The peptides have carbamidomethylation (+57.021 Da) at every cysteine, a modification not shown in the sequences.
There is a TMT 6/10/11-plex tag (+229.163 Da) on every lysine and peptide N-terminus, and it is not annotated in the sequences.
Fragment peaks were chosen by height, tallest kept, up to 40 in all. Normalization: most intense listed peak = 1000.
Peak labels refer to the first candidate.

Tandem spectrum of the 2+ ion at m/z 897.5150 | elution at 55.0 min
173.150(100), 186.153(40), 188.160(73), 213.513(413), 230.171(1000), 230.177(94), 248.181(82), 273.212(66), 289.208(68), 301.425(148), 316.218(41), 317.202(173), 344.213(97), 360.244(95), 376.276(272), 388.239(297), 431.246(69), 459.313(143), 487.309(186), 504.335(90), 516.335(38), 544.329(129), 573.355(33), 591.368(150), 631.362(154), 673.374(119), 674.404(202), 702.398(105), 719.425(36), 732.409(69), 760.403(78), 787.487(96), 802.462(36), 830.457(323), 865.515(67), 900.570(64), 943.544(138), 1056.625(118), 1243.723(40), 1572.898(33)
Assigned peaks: 376.276 is y1+; 504.335 is y2+; 591.368 is y3+; 317.202 is b1+; 388.239 is b2+; 487.309 is b3+; 544.329 is b4+; 631.362 is b5+; 702.398 is b6+; 830.457 is b7+; 943.544 is b8+; 1056.625 is b9+; 573.355 is y3-H2O+; 787.487 is y5-CH4SO+; 900.570 is y6-CH4SO+; 1243.723 is y10-CH4SO+; 289.208 is a1+; 360.244 is a2+; 459.313 is a3+; 516.335 is a4+; 674.404 is a6+; 802.462 is a7+; 865.515 is precursor-CH4SO++; 230.171 is whole tag
Shortlist: {"SAVGSAQLLM(ox)SQK": "99%"}
Mass error: +1.8 ppm
Matched intensity: 72%
Bonds covered: 12 of 12
Measured neutral mass: 1793.015 Da

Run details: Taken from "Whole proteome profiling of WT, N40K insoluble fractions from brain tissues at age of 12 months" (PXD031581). Sample source (organism): Mus musculus. Sample conditions: run type: fraction series; material: hippocampus; time: 12 months of age; extract: RIPA-insoluble fraction (8 M urea, 2% SDS); tmt mix: wild type and N40K transgenic; fraction: 15. The enzyme used for digestion was trypsin. Precursors were fragmented using HCD; instrument: Q Exactive HF.